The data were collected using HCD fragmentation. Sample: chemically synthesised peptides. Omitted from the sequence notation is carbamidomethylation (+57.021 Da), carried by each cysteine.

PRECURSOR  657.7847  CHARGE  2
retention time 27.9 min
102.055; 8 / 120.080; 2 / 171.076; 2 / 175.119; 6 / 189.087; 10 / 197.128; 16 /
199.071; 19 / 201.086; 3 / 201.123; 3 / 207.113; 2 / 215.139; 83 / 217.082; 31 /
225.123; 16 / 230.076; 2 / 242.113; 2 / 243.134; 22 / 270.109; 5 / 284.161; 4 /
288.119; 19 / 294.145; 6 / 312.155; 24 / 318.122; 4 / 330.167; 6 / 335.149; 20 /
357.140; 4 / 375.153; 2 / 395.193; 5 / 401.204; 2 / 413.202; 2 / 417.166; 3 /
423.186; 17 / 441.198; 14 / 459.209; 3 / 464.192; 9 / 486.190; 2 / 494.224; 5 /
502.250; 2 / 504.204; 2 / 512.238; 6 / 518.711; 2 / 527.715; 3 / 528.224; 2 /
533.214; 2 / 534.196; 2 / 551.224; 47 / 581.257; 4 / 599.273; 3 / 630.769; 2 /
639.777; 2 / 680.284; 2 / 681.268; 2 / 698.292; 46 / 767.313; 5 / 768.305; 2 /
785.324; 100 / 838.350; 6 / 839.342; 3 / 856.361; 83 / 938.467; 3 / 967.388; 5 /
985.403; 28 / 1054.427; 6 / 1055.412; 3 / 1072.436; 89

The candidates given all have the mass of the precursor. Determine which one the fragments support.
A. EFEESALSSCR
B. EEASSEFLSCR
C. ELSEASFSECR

The answer is C. b and y ions that find a matching peak: 2 for A, 3 for B and 12 for C.

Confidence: very high
Assignments:
- 102.055: a1
- 120.080: immonium F
- 175.119: y1
- 189.087: int(SE-CO)
- 199.071: int(SE-H2O)
- 201.086: int(EA)
- 201.123: int(LS)
- 215.139: a2
- 217.082: int(SE)
- 225.123: b2-H2O
- 243.134: b2
- 270.109: int(SEA-H2O)
- 288.119: int(SEA)
- 312.155: b3-H2O
- 318.122: y2-NH3
- 330.167: b3
- 335.149: y2
- 375.153: int(SEAS)
- 401.204: int(LSEA)
- 441.198: b4-H2O
- 459.209: b4
- 464.192: y3
- 512.238: b5-H2O
- 527.715: y9-H2O++
- 533.214: y4-H2O
- 534.196: y4-NH3
- 551.224: y4
- 599.273: b6-H2O
- 680.284: y5-H2O
- 681.268: y5-NH3
- 698.292: y5
- 767.313: y6-H2O
- 768.305: y6-NH3
- 785.324: y6
- 838.350: y7-H2O
- 839.342: y7-NH3
- 856.361: y7
- 967.388: y8-H2O
- 985.403: y8
- 1054.427: y9-H2O
- 1055.412: y9-NH3
- 1072.436: y9